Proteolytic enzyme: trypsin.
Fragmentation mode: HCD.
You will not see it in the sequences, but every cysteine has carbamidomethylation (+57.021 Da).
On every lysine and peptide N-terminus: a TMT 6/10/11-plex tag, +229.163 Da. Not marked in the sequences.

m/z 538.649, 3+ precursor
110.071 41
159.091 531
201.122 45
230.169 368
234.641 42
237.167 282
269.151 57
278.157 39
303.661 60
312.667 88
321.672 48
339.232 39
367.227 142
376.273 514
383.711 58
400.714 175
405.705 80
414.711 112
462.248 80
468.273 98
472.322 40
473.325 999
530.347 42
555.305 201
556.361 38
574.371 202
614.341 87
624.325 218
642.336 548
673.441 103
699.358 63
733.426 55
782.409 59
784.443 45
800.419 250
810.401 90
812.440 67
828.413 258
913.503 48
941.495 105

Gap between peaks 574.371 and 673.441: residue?
The two peaks differ by 99.070; this matches valine (V), residue mass 99.068.

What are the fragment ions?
[(473.325, "y2"), (642.336, "b4"), (159.091, "immonium W"), (376.273, "y1"), (230.169, "whole tag"), (237.167, "y2²⁺"), (828.413, "b5"), (800.419, "a5"), (624.325, "b4-H2O"), (574.371, "y3"), (555.305, "b3"), (367.227, "b1"), (414.711, "b5²⁺"), (941.495, "b6"), (673.441, "y4"), (468.273, "b2"), (810.401, "b5-H2O"), (312.667, "b4-H2O²⁺"), (614.341, "a4"), (462.248, "b6-H2O²⁺"), (405.705, "b5-H2O²⁺"), (269.151, "b3-H2O²⁺"), (321.672, "b4²⁺"), (913.503, "a6"), (201.122, "VT internal"), (234.641, "b2²⁺"), (110.071, "immonium H"), (339.232, "a1"), (278.157, "b3²⁺"), (556.361, "y3-H2O")]

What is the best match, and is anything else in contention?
{"HTSSWLVTPK": 0.99}

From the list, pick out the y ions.
y1, y2, y3 and y4.

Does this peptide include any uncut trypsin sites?
There are none.

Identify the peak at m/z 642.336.
Peak m/z 642.336 -> b4: the first 4 residues (HTSS), charge 1+.